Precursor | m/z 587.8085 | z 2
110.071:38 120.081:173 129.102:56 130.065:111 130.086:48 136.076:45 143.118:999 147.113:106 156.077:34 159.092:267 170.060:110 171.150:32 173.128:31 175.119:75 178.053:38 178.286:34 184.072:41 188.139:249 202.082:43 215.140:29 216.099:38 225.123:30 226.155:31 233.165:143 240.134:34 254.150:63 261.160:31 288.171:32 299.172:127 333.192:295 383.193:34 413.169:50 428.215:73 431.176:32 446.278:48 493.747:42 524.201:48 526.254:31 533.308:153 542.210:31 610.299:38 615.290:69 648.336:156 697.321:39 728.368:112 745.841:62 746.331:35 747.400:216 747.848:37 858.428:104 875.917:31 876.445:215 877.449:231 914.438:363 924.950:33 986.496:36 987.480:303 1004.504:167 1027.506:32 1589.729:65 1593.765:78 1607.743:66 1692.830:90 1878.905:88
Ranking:
  [+57.0215]-LQEVDSLWK [probable, 85%]
Modifications: carbamidomethylation on the N-terminus; Molecular formula: C53H83N13O17; Calculated mass: 1173.6030 Da; Mass error: -0.5 ppm; Share of listed intensity explained: 56%; Backbone bonds with an ion: 8 of 8; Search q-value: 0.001; From protein: Nucleolar protein 58 (Nop58, Q6DFW4); Position in protein: 22-30; Organism: Mus musculus; Measured neutral mass: 1173.602 Da
Marked peaks:
129.102 y1-H2O
130.086 y1-NH3
143.118 a1
147.113 y1
159.092 immonium W
299.172 b2
333.192 y2
428.215 b3
431.176 internal EVDS
446.278 y3
493.747 y8-H2O^2+
533.308 y4
648.336 y5
747.400 y6
858.428 y7-H2O
876.445 y7
877.449 y7 iso1
986.496 y8-H2O
987.480 y8-NH3
1004.504 y8

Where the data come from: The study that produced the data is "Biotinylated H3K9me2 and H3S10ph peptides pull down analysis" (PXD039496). The biological material was derived from Mus musculus. Sample details: strain: EGFP-SSC cell line; material: spermatogonial stem cell lysate; treatment: H3S10ph peptide bait; time: 48 h differentiation co-culture; extract: biotin-streptavidin peptide pull-down, on-bead digest. The digestion used trypsin. Spectra were acquired on Orbitrap Fusion Lumos. Charge deconvolution was applied to those fragments whose charge was readable.